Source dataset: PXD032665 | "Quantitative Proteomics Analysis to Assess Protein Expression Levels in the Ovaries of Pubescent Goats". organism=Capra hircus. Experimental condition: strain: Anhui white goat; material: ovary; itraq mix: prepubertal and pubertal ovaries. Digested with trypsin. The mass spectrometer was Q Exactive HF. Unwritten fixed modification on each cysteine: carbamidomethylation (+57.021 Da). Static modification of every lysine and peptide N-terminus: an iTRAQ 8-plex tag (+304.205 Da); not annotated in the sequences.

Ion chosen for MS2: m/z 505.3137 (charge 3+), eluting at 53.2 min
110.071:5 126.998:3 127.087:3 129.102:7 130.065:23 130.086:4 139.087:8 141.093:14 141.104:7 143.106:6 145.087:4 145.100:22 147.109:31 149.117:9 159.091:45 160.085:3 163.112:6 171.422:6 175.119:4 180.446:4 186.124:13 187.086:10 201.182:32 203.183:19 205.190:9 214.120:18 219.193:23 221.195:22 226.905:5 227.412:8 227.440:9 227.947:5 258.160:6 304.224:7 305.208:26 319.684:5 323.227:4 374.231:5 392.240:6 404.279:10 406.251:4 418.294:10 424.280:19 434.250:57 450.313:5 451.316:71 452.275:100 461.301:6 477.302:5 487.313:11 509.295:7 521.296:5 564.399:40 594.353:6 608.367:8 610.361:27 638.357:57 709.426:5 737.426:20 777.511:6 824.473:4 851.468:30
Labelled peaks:
- imm(W), 159.091
- a1, 424.280
- y1, 451.316
- b1, 452.275
- y2, 564.399
- a2, 610.361
- b2, 638.357
- a3, 709.426
- b3, 737.426
- y4, 777.511
- b4, 851.468
Rank 1: FWVNVIK
Conf.: 99%
Lower-ranked matches: none
Modifications: only the fixed ones
Molecular formula: C60[13C]14H116N16[15N]2O15
Calculated mass: 1512.9278 Da
Precursor error: -5.6 ppm
Matched intensity: 44%
Bond coverage: 6 of 6
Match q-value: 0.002
Measured neutral mass: 1512.919 Da